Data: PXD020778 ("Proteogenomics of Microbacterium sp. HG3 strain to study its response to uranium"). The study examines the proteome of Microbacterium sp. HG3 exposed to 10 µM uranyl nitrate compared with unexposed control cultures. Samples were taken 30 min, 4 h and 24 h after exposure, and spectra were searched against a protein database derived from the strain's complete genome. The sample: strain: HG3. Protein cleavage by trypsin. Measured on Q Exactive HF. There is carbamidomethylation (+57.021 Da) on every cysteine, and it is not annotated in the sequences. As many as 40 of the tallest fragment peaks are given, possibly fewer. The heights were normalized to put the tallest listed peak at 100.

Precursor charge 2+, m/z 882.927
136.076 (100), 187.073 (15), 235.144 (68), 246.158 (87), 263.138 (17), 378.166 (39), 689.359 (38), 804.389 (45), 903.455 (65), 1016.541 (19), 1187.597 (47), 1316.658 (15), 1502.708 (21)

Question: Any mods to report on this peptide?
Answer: No reportable modification.

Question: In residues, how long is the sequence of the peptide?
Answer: 16 residues in total.

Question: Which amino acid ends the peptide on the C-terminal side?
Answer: Arginine, written R.

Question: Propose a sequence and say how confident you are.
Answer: YVDAEGNIVDSQLDAR
Certainty: very high, 99%

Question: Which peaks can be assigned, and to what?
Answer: 136.08 is Imm-Y, 187.07 is int(DA), 235.14 is a2, 246.16 is y2, 263.14 is b2, 378.17 is b3, 689.36 is y6, 804.39 is y7, 903.46 is y8, 1016.54 is y9, 1187.60 is y11, 1316.66 is y12, 1502.71 is y14

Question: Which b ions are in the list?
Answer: b2 and b3.